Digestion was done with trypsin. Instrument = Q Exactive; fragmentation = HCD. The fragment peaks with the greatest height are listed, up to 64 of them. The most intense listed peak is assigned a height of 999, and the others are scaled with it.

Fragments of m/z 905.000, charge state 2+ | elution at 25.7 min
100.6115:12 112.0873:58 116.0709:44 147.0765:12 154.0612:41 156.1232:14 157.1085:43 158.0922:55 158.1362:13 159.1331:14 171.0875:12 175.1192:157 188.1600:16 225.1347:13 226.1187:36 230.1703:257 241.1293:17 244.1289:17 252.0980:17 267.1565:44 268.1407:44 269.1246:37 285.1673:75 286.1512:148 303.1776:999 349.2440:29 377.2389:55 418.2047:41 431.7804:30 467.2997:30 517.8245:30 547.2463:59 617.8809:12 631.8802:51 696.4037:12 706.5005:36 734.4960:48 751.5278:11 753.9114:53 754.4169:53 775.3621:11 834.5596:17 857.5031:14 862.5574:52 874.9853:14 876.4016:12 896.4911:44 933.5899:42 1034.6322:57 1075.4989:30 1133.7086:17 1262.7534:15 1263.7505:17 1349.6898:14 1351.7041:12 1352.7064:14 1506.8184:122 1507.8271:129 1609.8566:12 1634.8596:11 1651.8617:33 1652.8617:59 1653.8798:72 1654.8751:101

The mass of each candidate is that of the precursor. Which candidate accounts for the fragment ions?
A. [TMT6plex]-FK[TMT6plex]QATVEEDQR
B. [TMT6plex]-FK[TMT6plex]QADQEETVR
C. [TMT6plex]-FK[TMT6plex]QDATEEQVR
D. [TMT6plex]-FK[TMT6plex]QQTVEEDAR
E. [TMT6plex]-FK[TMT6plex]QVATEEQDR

[TMT6plex]-FK[TMT6plex]QATVEEDQR, labeled A. b and y ions that find a matching peak: 19 for A, 8 for B, 6 for C, 6 for D and 12 for E.

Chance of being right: 0.99
Peak assignments:
112.09,immonium R-NH3
157.11,y1-H2O
158.09,y1-NH3
175.12,y1
230.17,intact tag
285.17,y2-H2O
286.15,y2-NH3
303.18,y2
349.24,a1
377.24,b1
418.20,y3
517.82,b5 2+
547.25,y4
631.88,b7 2+
696.40,b8 2+
706.50,a2
734.50,b2
753.91,b9 2+
754.42,b9 2+ iso1
775.36,y6
834.56,a3
862.56,b3
876.40,y7
896.49,precursor-NH3 2+
933.59,b4
1034.63,b5
1075.50,y9
1133.71,b6
1262.75,b7
1263.75,b7 iso1
1506.82,b9
1507.83,b9 iso1